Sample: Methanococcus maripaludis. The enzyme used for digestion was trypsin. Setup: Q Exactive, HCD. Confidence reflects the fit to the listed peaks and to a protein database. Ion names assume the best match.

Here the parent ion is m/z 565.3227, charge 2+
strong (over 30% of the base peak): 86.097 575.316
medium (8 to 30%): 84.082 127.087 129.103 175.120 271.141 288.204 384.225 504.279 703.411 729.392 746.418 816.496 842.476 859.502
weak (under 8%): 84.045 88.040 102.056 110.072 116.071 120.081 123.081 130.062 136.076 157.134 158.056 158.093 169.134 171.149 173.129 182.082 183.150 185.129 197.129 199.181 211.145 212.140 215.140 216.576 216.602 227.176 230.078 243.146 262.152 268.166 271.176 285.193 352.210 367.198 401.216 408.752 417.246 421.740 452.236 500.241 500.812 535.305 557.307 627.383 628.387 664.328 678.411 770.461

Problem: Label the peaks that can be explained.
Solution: 84.045 is E-H2O immonium, 84.082 is K-NH3 immonium, 86.097 is L/I immonium, 102.056 is E immonium, 130.062 is a1, 158.056 is b1, 158.093 is y1-NH3, 175.120 is y1, 199.181 is int(LI-CO), 227.176 is int(LI), 243.146 is a2, 262.152 is y2, 271.141 is b2, 367.198 is b3-NH3, 384.225 is b3, 421.740 is y7-NH3²⁺, 729.392 is y6-NH3, 746.418 is y6, 842.476 is y7-NH3, 859.502 is y7

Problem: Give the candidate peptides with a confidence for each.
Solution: (carb)-NLIIEKNSR
Est. probability: 85%

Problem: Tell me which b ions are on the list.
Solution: b1, b2 and b3.

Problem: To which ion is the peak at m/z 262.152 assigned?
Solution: m/z 262.152 corresponds to y2, i.e. the last 2 residues (SR), charge 1+.

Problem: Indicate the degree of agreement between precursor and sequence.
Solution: The expected m/z is 565.3198, making the error +5.1 ppm.

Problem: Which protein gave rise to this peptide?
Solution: Uncharacterized 2Fe-2S/4Fe-4S cluster protein (DUF4445 family) (HNP88_000898, A0A7J9NMQ3), residues 454 to 462.